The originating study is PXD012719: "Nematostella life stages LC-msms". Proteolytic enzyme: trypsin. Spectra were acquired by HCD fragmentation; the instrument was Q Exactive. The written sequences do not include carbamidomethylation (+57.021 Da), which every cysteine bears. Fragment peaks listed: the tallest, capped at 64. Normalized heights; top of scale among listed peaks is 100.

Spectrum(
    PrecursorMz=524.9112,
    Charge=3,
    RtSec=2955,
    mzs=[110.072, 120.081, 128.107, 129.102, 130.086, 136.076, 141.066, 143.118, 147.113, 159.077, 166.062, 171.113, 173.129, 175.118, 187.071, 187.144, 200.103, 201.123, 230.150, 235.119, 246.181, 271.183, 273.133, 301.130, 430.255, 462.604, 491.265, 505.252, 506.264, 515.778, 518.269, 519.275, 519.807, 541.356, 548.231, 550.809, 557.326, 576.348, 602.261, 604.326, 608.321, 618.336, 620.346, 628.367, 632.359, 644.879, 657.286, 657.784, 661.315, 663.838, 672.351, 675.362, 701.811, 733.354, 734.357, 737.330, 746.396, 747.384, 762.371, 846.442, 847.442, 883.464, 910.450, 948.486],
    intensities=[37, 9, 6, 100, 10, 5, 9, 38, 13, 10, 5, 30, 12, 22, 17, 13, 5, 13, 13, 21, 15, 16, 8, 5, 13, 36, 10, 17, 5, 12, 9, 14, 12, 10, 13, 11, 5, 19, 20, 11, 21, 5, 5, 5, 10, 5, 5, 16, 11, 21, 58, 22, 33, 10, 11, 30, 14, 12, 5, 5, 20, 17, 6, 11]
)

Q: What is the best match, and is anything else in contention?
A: VAAQCCHAAVGLCR, very high, 99%

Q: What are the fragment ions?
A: [(175.118, "y1"), (505.252, "y4"), (604.326, "y5"), (675.362, "y6"), (746.396, "y7"), (883.464, "y8"), (602.261, "y10(2+)"), (701.811, "y12(2+)"), (737.330, "y13(2+)"), (171.113, "b2"), (657.784, "y11-NH3(2+)"), (143.118, "a2"), (110.072, "imm H")]